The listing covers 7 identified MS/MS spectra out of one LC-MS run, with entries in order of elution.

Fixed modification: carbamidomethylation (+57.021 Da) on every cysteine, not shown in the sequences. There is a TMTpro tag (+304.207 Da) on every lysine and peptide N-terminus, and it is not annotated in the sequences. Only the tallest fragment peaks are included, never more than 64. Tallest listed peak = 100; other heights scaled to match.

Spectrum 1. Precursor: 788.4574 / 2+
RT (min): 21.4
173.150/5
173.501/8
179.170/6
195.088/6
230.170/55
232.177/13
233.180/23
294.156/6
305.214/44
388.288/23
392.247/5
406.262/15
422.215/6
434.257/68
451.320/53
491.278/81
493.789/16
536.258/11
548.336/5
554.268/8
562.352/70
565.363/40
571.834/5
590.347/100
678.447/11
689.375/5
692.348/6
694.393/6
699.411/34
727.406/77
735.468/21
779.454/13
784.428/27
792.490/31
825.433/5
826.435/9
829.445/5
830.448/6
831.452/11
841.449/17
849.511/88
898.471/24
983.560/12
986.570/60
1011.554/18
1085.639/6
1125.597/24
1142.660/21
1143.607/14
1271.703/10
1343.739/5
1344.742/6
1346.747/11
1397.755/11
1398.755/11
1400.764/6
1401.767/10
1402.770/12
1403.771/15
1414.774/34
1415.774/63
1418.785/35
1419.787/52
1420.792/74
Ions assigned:
  451.320 y1 +K
  565.363 y2 +N
  678.447 y3 +L
  735.468 y4 +G
  792.490 y5 +G
  849.511 y6 +G
  986.570 y7 +H
  493.789 y7++
  1085.639 y8 +V
  1142.660 y9 +G
  571.834 y9++
  434.257 b1 +E
  491.278 b2 +G
  590.347 b3 +V
  727.406 b4 +H
  784.428 b5 +G
  841.449 b6 +G
  898.471 b7 +G
  1011.554 b8 +L
  1125.597 b9 +N
  548.336 y2-NH3
  406.262 a1
  562.352 a3
  699.411 a4
  983.560 a8
  779.454 precursor-H2O++
  195.088 int(HG)
  294.156 int(GVH)
  305.214 tag ion
Candidate: EGVHGGGLNK
Match confidence: high, 99%
Stretches of unproven order: none

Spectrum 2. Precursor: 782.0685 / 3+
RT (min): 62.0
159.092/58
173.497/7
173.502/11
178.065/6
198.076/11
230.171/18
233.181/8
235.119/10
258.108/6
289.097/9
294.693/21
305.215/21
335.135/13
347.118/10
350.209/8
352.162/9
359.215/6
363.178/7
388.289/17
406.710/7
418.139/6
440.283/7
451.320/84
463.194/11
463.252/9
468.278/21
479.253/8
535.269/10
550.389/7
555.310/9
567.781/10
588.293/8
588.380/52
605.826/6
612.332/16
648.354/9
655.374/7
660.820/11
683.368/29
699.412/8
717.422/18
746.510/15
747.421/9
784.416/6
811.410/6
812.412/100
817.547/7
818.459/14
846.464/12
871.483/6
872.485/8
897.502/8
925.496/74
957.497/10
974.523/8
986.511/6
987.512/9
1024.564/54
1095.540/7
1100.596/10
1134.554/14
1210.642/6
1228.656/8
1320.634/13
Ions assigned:
  451.320 y1 +K
  588.380 y2 +H
  294.693 y2++
  717.422 y3 +E
  359.215 y3++
  846.464 y4 +E
  974.523 y5 +Q
  1134.554 y6 +C
  567.781 y6++
  1320.634 y7 +W
  660.820 y7++
  468.278 b1 +Y
  555.310 b2 +S
  612.332 b3 +G
  683.368 b4 +A
  812.412 b5 +E
  925.496 b6 +L
  1024.564 b7 +V
  1210.642 b8 +W
  699.412 y3-H2O
  350.209 y3-H2O++
  957.497 y5-NH3
  479.253 y5-NH3++
  440.283 a1
  655.374 a4
  784.416 a5
  897.502 a6
  258.108 int(QE)
  289.097 int(CQ)
  347.118 int(WC)
  418.139 int(CQE)
  159.092 Imm-W
  305.215 tag ion
Candidate: YSGAELVWCQEEHK
Match confidence: high, 99%
Stretches of unproven order: none

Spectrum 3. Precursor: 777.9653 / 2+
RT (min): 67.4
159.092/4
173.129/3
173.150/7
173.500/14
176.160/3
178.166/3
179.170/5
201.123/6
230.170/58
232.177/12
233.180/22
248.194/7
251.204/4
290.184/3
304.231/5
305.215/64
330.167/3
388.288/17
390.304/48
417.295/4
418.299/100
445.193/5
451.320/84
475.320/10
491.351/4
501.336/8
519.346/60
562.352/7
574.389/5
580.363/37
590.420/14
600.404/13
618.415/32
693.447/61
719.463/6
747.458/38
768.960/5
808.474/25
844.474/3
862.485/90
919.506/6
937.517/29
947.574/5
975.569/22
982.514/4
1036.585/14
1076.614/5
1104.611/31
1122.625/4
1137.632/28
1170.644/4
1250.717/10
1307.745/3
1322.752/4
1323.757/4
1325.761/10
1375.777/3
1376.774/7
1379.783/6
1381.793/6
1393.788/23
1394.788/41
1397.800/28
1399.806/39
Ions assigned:
  451.320 y1 +K
  580.363 y2 +E
  693.447 y3 +L
  808.474 y4 +D
  937.517 y5 +E
  1036.585 y6 +V
  1137.632 y7 +T
  418.299 b1 +L
  519.346 b2 +T
  618.415 b3 +V
  747.458 b4 +E
  862.485 b5 +D
  975.569 b6 +L
  1104.611 b7 +E
  562.352 y2-H2O
  919.506 y5-H2O
  501.336 b2-H2O
  600.404 b3-H2O
  844.474 b5-H2O
  390.304 a1
  491.351 a2
  590.420 a3
  719.463 a4
  947.574 a6
  1076.614 a7
  768.960 precursor-H2O++
  173.129 int(TV-CO)
  201.123 int(TV)
  330.167 int(TVE)
  445.193 int(TVED)
  305.215 tag ion
Candidate: LTVEDLEK
Match confidence: high, 99%
Stretches of unproven order: none

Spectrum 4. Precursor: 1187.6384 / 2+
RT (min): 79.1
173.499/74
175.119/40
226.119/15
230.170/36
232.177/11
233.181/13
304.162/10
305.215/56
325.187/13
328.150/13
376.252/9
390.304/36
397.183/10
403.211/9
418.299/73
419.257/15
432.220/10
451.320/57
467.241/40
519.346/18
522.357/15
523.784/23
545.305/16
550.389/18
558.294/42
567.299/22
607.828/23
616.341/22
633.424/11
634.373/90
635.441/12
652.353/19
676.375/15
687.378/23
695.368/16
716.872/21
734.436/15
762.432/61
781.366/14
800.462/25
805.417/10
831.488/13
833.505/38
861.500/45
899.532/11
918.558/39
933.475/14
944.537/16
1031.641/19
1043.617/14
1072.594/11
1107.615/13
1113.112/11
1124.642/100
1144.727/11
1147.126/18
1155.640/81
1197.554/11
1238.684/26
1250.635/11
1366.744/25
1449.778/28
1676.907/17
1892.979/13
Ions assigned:
  175.119 y1 +R
  304.162 y2 +E
  432.220 y3 +Q
  545.305 y4 +L
  616.341 y5 +A
  687.378 y6 +A
  800.462 y7 +L
  899.532 y8 +V
  1124.642 y10 +PQ
  1238.684 y11 +N
  1366.744 y12 +Q
  418.299 b1 +L
  519.346 b2 +T
  634.373 b3 +D
  762.432 b4 +Q
  861.500 b5 +V
  1250.635 b8 +M[+15.9949]QN
  1107.615 y10-NH3
  1449.778 y13-CH4SO
  1676.907 y15-CH4SO
  1892.979 y17-CH4SO
  944.537 b6-CH4SO
  1072.594 b7-CH4SO
  390.304 a1
  734.436 a4
  833.505 a5
  1155.640 precursor-CH4SO++
  325.187 int(PQV)
  305.215 tag ion
Candidate: LTDQVM[+15.9949]QNPQVLAALQER
Match confidence: high, 99%
Stretches of unproven order: P9-Q10

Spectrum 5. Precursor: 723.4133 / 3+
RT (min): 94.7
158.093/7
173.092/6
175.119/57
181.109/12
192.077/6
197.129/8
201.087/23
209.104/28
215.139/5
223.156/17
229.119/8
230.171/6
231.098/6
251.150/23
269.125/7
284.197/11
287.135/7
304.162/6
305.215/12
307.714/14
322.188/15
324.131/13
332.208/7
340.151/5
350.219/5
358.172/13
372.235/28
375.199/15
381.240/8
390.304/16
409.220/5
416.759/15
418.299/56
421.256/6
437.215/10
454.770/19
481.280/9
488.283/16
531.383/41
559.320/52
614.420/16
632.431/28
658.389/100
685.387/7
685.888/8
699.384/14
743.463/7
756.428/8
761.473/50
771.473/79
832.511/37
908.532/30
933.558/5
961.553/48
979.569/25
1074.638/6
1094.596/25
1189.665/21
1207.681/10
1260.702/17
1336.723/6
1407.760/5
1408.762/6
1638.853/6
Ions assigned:
  175.119 y1 +R
  304.162 y2 +E
  375.199 y3 +A
  488.283 y4 +L
  559.320 y5 +A
  658.389 y6 +V
  771.473 y7 +L
  908.532 y8 +H
  454.770 y8++
  979.569 y9 +A
  1094.596 y10 +D
  1207.681 y11 +I
  1336.723 y12 +E
  1407.760 y13 +A
  418.299 b1 +I
  531.383 b2 +L
  632.431 b3 +T
  761.473 b4 +E
  832.511 b5 +A
  961.553 b6 +E
  1074.638 b7 +I
  1189.665 b8 +D
  1260.702 b9 +A
  699.384 b10++ +H
  158.093 y1-NH3
  287.135 y2-NH3
  358.172 y3-NH3
  481.280 y9-H2O++
  614.420 b3-H2O
  743.463 b4-H2O
  390.304 a1
  933.558 a6
  173.092 int(EA-CO)
  181.109 int(AH-CO)
  197.129 int(LT-H2O)
  201.087 int(EA)
  209.104 int(AH)
  215.139 int(LT)
  223.156 int(HL-CO)
  229.119 int(ID)
  231.098 int(TE)
  251.150 int(HL)
  284.197 int(LVA)
  322.188 int(AHL)
  324.131 int(DAH)
  350.219 int(HLV)
  421.256 int(AHLV)
  437.215 int(IDAH)
  305.215 tag ion
  1408.762 y13 13C
Candidate: ILTEAEIDAHLVALAER
Match confidence: high, 99%
Stretches of unproven order: none

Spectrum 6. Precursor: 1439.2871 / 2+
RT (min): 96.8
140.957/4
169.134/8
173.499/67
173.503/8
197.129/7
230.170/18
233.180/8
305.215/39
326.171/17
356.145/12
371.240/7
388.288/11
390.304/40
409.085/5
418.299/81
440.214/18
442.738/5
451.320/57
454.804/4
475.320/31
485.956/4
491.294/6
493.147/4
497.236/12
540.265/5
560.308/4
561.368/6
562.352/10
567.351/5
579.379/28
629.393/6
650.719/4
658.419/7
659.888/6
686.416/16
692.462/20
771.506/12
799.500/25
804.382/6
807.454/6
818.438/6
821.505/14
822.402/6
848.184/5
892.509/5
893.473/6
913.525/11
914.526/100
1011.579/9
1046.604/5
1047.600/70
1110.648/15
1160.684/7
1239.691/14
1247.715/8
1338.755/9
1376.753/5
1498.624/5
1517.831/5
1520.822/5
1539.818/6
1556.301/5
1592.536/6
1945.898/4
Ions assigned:
  451.320 y1 +K
  579.379 y2 +Q
  692.462 y3 +L
  821.505 y4 +E
  1047.600 y6 +PE
  1160.684 y7 +L
  1247.715 y8 +S
  1376.753 y9 +E
  1539.818 y10 +Y
  418.299 b1 +L
  475.320 b2 +G
  629.393 b4 +PG
  686.416 b5 +G
  799.500 b6 +L
  914.526 b7 +D
  1011.579 b8 +P
  1110.648 b9 +V
  1239.691 b10 +E
  1338.755 b11 +V
  561.368 y2-H2O
  562.352 y2-NH3
  390.304 a1
  658.419 a5
  771.506 a6
  169.134 int(PV-CO)
  197.129 int(PV)
  326.171 int(LDP)
  356.145 int(PEE)
  440.214 int(PGGLD)
  305.215 tag ion
Candidate: LGPGGLDPVEVYESLPEELQK
Match confidence: high, 99%
Stretches of unproven order: P3-G4, P16-E17

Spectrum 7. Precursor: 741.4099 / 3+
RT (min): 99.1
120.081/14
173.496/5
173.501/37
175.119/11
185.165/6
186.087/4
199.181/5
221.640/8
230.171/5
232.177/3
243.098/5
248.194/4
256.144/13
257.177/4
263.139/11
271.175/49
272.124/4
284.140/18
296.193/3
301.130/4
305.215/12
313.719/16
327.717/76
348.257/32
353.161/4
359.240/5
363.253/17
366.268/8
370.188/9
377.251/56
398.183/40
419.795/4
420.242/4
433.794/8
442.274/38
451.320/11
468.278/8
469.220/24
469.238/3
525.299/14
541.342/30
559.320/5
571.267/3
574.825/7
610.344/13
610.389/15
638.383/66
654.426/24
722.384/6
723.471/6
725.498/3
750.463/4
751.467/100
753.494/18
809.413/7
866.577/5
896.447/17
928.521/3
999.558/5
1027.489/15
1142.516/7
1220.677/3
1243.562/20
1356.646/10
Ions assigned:
  175.119 y1 +R
  359.240 y3 +AL
  559.320 y5 +AE
  722.384 y6 +Y
  809.413 y7 +S
  896.447 y8 +S
  1027.489 y9 +M
  1142.516 y10 +D
  1243.562 y11 +T
  1356.646 y12 +L
  442.274 b1 +H
  221.640 b1++
  541.342 b2 +V
  271.175 b2++
  654.426 b3 +L
  327.717 b3++
  753.494 b4 +V
  377.251 b4++
  866.577 b5 +I
  433.794 b5++
  725.498 a4
  272.124 int(AEA)
  305.215 tag ion
Candidate: HVLVILTDMSSYAEALR
Match confidence: high, 99%
Stretches of unproven order: A13-E14, A15-L16

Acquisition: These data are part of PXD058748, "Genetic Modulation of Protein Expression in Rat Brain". The sample is from Rattus norvegicus. Sample details: material: whole brain. Peptides were produced with trypsin as the protease. The measurements used Orbitrap Fusion as the mass spectrometer and HCD for fragmentation.